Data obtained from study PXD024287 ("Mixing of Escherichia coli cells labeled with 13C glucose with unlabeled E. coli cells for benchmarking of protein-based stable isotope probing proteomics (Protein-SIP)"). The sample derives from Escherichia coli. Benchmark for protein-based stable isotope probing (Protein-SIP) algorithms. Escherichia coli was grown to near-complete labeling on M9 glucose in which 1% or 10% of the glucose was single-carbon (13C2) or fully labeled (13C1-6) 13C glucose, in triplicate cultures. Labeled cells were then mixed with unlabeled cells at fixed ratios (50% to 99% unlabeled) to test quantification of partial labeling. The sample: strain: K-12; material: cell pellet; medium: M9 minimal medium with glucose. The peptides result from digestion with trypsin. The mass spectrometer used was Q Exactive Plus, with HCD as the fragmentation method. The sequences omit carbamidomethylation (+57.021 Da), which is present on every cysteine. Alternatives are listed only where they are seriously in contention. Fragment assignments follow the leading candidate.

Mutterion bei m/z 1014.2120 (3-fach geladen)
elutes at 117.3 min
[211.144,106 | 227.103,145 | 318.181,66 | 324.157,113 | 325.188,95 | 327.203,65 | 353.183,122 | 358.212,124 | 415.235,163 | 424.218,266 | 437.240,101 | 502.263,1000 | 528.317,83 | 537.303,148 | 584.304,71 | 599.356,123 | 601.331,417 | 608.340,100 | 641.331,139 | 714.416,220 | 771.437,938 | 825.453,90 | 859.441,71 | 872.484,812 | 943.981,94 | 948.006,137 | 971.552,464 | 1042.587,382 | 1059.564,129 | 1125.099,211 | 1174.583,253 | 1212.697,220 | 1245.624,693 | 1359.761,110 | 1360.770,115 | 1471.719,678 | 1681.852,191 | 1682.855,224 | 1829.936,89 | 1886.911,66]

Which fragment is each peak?
211.144 (internal PI), 227.103 (internal PE), 318.181 (internal IFG), 324.157 (internal PEP), 325.188 (a4+), 353.183 (b4+), 358.212 (internal PIF), 415.235 (internal PIFG), 424.218 (b5+), 437.240 (internal PEPI), 502.263 (y4+), 528.317 (internal PIFGL), 537.303 (b6+), 584.304 (y5-NH3+), 599.356 (internal PIFGLA), 601.331 (y5+), 608.340 (b7+), 641.331 (internal PEPIFG), 714.416 (y6+), 771.437 (y7+), 859.441 (b10+), 872.484 (y8+), 971.552 (y9+), 1042.587 (y10+), 1059.564 (b12+), 1174.583 (b13+), 1212.697 (y12+), 1245.624 (b14+), 1359.761 (y13+), 1360.770 (y13+ 13C), 1471.719 (b16+), 1681.852 (b18+), 1682.855 (b18+ 13C)

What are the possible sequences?
(pyro)-QAGIALAGGHSIDAPEPIFGLAVTGIVPTER
Certainty: confident
Alternative assignments: none in contention

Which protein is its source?
Selenide, water dikinase (selD, P66794), residues 131 to 161.

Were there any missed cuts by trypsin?
No site was missed.

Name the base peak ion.
The annotation at m/z 502.263 is y4+, which stands for the last 4 residues (PTER), charge 1+.